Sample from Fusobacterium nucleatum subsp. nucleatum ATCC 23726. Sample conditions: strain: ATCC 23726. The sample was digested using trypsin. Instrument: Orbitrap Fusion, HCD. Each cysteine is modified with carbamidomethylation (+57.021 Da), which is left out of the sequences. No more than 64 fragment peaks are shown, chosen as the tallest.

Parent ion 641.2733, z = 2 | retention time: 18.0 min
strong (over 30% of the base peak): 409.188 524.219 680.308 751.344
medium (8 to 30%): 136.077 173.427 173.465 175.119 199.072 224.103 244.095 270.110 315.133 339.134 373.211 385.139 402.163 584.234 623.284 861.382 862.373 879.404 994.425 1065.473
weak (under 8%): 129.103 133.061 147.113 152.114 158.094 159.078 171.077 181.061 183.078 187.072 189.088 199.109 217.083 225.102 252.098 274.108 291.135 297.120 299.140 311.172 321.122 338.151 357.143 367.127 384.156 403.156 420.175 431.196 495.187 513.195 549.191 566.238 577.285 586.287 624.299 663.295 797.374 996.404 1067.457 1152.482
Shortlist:
#1 ESADQAGVDAM(+31.99)R: 90%
Calculated mass: 1280.5303 Da; Precursor mass error: +1.4 ppm; Matched intensity: 69%; Backbone bonds with an ion: 10 of 11; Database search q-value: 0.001; Protein match: Fructose-1,6-bisphosphatase (glpX, D5RCD7); Taxon: Fusobacterium nucleatum
Peaks accounted for:
m/z 158.094: y1-NH3
m/z 159.078: SA internal
m/z 175.119: y1
m/z 187.072: AD internal
m/z 189.088: a2
m/z 199.072: b2-H2O
m/z 217.083: b2
m/z 244.095: DQ internal
m/z 270.110: b3-H2O
m/z 315.133: ADQ internal
m/z 321.122: y2-NH3
m/z 338.151: y2
m/z 385.139: b4-H2O
m/z 402.163: SADQ internal
m/z 409.188: y3
m/z 431.196: y8-H2O 2+
m/z 513.195: b5-H2O
m/z 524.219: y4
m/z 584.234: b6-H2O
m/z 623.284: y5
m/z 680.308: y6
m/z 751.344: y7
m/z 862.373: y8-NH3
m/z 879.404: y8
m/z 994.425: y9
m/z 1065.473: y10